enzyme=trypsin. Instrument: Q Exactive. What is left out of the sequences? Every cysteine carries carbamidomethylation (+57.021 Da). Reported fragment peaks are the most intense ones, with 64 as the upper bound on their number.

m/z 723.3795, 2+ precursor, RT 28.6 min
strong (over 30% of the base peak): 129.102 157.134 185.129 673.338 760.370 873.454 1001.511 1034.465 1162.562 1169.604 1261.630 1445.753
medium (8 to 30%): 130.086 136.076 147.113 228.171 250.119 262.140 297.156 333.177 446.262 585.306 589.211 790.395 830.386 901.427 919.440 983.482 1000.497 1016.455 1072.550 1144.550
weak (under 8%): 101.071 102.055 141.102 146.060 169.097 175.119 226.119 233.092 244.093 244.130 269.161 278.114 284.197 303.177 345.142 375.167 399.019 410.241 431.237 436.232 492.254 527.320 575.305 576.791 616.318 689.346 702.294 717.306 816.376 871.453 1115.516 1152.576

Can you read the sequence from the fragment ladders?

With a charge of 2+, the precursor at m/z 723.3795 amounts to 1444.744 Da as a neutral molecule.

y series (read from the C-terminus; start 19.018, water plus a proton):
y1 147.113: +128.095 = K
y2 262.140: +115.027 = D
y3 333.177: +71.037 = A
y4 446.262: +113.085 = L/I
y5 575.305: +129.043 = E
y6 689.346: +114.041 = N
y7 790.395: +101.049 = T
y8 919.440: +129.045 = E
y9 1034.465: +115.025 = D
y10 1162.562: +128.097 = K
y11 1261.630: +99.068 = V
Last y -> MH+ (whole peptide): 184.12 = a gap that may be A + L/I (this step gives no order)

From the N-terminus, the b series, with one proton (1.007) as its origin:
b2 185.129: +184.122 = a gap that may be A + L/I (this step gives no order)
b3 284.197: +99.068 = V
b5 527.320: +243.123 = a gap that may be D + K, or R + S (this step gives no order)
b 871.453: +344.133 = an unread stretch
b 1000.497: +129.044 = E

Partial sequence: (184.122 Da)VKDETNELADK. L stands for leucine or isoleucine, which have the same mass.

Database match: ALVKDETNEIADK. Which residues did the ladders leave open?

184.122 = AL (calculated 184.121)
Whole peptide: calculated 1444.741 Da, measured 1444.744.

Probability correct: 99%
Ion assignments: 147.113 y1; 262.140 y2; 333.177 y3; 446.262 y4; 575.305 y5; 689.346 y6; 790.395 y7; 919.440 y8; 1034.465 y9; 1162.562 y10; 1261.630 y11; 185.129 b2; 284.197 b3; 527.320 b5; 871.453 b8; 436.232 b8^2+; 1000.497 b9; 129.102 y1-H2O; 130.086 y1-NH3; 244.130 y2-H2O; 901.427 y8-H2O; 1016.455 y9-H2O; 1144.550 y10-H2O; 157.134 a2; 1445.753 precursor; 228.171 internal VK; 244.093 internal NE; 345.142 internal ETN; 102.055 imm. E